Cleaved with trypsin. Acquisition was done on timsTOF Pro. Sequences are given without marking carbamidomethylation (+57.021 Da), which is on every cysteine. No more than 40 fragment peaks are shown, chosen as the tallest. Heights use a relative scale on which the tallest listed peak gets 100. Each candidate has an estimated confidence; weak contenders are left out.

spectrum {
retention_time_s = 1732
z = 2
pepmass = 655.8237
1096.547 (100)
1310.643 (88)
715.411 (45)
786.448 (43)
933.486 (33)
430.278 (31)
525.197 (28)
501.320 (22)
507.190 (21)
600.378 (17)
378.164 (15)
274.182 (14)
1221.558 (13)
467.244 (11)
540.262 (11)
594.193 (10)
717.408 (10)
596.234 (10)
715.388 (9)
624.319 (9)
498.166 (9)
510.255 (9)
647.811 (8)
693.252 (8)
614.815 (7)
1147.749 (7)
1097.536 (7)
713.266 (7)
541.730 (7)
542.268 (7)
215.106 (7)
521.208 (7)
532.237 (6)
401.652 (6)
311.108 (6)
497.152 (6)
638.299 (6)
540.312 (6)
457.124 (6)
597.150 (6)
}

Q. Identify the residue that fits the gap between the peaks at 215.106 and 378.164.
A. The two peaks differ by 163.058; this matches tyrosine (Y), residue mass 163.063.

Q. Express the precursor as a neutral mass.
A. With 1.00728 as the proton mass, (m/z − 1.00728) × 2 = 1309.633 Da.

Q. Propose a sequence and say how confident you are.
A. VDYM[+15.9949]ADVAGVVR
Confidence: 0.99

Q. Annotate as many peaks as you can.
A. b2 = 215.106; y2 = 274.182; internal YM[+15.9949] = 311.108; b3 = 378.164; y4 = 430.278; y9++ = 467.244; y5 = 501.320; b4-H2O = 507.190; b4 = 525.197; b5-CH4SO = 532.237; y10-NH3++ = 540.262; b5 = 596.234; y6 = 600.378; b6-H2O = 693.252; y7 = 715.411; y8 = 786.448; y9 = 933.486; y10 = 1096.547; parent = 1310.643